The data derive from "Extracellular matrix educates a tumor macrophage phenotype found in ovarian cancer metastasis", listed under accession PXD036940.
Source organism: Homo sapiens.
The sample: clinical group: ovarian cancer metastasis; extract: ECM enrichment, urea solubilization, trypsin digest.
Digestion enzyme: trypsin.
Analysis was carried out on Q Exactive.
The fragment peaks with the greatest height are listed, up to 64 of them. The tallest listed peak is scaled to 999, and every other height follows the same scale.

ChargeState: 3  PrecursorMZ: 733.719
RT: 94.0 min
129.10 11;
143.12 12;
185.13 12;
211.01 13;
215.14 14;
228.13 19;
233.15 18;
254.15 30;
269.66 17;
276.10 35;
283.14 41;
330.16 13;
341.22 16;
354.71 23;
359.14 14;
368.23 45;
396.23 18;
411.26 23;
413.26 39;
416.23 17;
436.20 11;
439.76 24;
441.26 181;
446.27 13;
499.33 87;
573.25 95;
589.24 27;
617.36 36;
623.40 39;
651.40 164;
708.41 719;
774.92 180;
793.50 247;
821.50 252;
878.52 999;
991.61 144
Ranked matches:
#1 RGGAVPIGIGIGNADITEM[Oxidation]QTI | 90%
Monoisotopic mass: 2198.1365 Da
Share of listed intensity explained: 83%
Bonds covered: 9 of 21
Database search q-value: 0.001
Protein match: Collagen alpha-3(VI) chain (COL6A3, P12111)
Protein positions: 1157-1178
Observed mass: 2198.135 Da
Annotated peaks: 233.15 -> y2+, 441.26 -> b5+, 269.66 -> b6++, 651.40 -> b7+, 708.41 -> b8+, 354.71 -> b8++, 821.50 -> b9+, 411.26 -> b9++, 878.52 -> b10+, 439.76 -> b10++, 991.61 -> b11+, 617.36 -> b14++, 215.14 -> y2-H2O+, 413.26 -> a5+, 623.40 -> a7+, 793.50 -> a9+, 228.13 -> int(GAV), 276.10 -> int(M[Oxidation]Q), 330.16 -> int(DIT), 341.22 -> int(IGIG)